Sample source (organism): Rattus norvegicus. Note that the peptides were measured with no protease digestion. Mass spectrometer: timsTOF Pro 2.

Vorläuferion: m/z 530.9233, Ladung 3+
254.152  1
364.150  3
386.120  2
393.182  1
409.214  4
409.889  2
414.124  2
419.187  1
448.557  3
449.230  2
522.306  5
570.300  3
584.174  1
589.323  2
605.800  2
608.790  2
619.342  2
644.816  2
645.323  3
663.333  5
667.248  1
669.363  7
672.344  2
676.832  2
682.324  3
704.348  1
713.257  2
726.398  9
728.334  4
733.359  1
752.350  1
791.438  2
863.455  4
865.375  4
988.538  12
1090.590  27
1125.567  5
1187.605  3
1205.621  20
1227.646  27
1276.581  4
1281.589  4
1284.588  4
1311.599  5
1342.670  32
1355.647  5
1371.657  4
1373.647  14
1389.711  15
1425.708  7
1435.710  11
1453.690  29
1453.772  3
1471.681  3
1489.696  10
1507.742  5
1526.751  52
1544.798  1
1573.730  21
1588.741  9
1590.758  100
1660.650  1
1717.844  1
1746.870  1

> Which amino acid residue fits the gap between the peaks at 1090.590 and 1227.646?
The spacing of 137.056 matches histidine (H), whose residue mass is 137.059.

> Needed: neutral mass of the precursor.
M = (m/z − 1.00728) × 3 = 1589.748 Da.

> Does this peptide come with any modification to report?
Yes. What should be reported: oxidation on M2.

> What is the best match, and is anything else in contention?
TM[+15.9949]DHARHGFLPRH
P(correct): 0.99

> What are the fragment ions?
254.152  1 ?
364.150  3 ?
386.120  2 ?
393.182  1 ?
409.214  4 y3
409.889  2 y10^3+
414.124  2 ?
419.187  1 ?
448.557  3 ?
449.230  2 ?
522.306  5 y4
570.300  3 ?
584.174  1 ?
589.323  2 ?
605.800  2 y10-17^2+
608.790  2 ?
619.342  2 ?
644.816  2 ?
645.323  3 ?
663.333  5 y11-17^2+
667.248  1 ?
669.363  7 y5
672.344  2 ?
676.832  2 ?
682.324  3 ?
704.348  1 ?
713.257  2 ?
726.398  9 y6
728.334  4 ?
733.359  1 ?
752.350  1 ?
791.438  2 ?
863.455  4 y7
865.375  4 b7
988.538  12 ?
1090.590  27 y9
1125.567  5 ?
1187.605  3 ?
1205.621  20 ?
1227.646  27 y10
1276.581  4 ?
1281.589  4 ?
1284.588  4 ?
1311.599  5 ?
1342.670  32 y11
1355.647  5 ?
1371.657  4 ?
1373.647  14 ?
1389.711  15 ?
1425.708  7 y12-64
1435.710  11 b12
1453.690  29 ?
1453.772  3 ?
1471.681  3 y12-18
1489.696  10 y12
1507.742  5 ?
1526.751  52 ?
1544.798  1 ?
1573.730  21 ?
1588.741  9 ?
1590.758  100 precursor
1660.650  1 ?
1717.844  1 ?
1746.870  1 ?